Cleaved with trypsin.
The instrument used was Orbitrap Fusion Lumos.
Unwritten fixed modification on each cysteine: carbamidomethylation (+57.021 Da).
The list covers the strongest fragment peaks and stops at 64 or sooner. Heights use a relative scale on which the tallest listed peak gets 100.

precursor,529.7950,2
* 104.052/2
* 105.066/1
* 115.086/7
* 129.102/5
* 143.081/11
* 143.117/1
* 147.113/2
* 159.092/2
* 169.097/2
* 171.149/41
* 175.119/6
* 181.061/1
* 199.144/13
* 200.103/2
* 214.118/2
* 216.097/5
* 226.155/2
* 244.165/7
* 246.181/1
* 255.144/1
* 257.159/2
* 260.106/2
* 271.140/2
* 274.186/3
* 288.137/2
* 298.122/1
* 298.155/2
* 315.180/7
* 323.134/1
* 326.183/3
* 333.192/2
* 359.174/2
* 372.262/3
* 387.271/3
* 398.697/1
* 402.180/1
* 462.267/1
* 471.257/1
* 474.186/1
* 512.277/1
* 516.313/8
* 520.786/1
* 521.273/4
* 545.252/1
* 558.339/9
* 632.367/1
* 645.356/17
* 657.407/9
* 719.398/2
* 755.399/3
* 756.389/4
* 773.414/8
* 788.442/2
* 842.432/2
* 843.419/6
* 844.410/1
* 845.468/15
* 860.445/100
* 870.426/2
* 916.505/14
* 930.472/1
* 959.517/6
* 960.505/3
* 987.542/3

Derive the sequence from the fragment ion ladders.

The precursor at m/z 529.7950 with charge 2+ has a neutral mass of 1057.575 Da.

Starting from water plus a proton (19.018), the y series reads from the C-terminus:
y1 147.113: +128.095 = K
y2 244.165: +97.052 = P
y3 372.262: +128.097 = K
y4 558.339: +186.077 = W
y5 657.407: +99.068 = V
y6 788.442: +131.035 = M
y7 845.468: +57.026 = G
y8 916.505: +71.037 = A
y9 987.542: +71.037 = A
How far from the last y ion to MH+? 71.04 = A

Series: b; read from: N-terminus; start: a proton (1.007):
b2 143.081: +142.074 = maybe A + A
b3 214.118: +71.037 = A
b4 271.140: +57.022 = G
b5 402.180: +131.040 = M

The matching sequence is AAAGMVWKPK, which has a calculated mass of 1057.574 Da.

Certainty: 0.99
Assignments:
845.468,y7
916.505,y8
143.081,b2
558.339,y4
657.407,y5
115.086,a2
244.165,y2
129.102,y1-H2O
987.542,y9
372.262,y3
788.442,y6
260.106,int(AGM)
147.113,y1
359.174,int(AGMV)
271.140,b4
288.137,int(GMV)
214.118,b3
159.092,imm W
200.103,int(AAG)
104.052,imm M
226.155,y2-H2O
520.786,parent-H2O++
402.180,b5
Another precursor seems to contribute: VVSQEEIVR, 2+, precursor 529.80. Ions: y1 175.119, b2 199.144, y2 274.186, y3 387.271, y4 516.313, y5 645.356, y6 773.414, y7 860.445, y8 959.517